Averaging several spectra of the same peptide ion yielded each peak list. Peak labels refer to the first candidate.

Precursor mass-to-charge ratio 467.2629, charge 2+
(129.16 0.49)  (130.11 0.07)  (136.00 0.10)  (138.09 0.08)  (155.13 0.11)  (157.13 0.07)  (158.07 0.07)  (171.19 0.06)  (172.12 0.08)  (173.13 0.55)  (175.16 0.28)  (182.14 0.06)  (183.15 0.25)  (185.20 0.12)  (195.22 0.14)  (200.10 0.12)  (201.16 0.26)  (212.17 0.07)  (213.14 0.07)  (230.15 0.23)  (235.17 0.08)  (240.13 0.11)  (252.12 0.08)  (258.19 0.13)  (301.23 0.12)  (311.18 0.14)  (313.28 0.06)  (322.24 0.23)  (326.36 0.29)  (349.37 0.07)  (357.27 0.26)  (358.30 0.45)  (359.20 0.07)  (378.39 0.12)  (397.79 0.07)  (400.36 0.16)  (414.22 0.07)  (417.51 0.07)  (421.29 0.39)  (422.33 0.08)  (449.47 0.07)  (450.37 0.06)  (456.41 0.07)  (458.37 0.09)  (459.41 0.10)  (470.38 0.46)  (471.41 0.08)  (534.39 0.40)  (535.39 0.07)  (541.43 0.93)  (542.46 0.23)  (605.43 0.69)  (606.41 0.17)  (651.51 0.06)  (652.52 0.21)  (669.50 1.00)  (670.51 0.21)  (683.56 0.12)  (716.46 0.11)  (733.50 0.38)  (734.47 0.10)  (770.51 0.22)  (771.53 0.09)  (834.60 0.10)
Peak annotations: 175.16 y1 | 322.24 y2 | 421.29 y3 | 534.39 y4 | 605.43 y5 | 733.50 y6 | 834.60 y7 | 201.16 b2 | 400.36 b4 | 157.13 y1-H2O | 716.46 y6-NH3 | 183.15 b2-H2O | 311.18 b3-H2O | 173.13 a2 | 301.23 a3 | 458.37 precursor-H2O++ | 422.33 y3 13C | 535.39 y4 13C | 606.41 y5 13C | 734.47 y6 13C
Peptide call: VTQALVM(ox)R 0.99
Elemental formula: C39H72N12O12S | Intensity explained: 38%

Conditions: Species: Zea mays. The experiment used HCD for fragmentation. The fragment scans are low resolution (about ±0.5 m/z).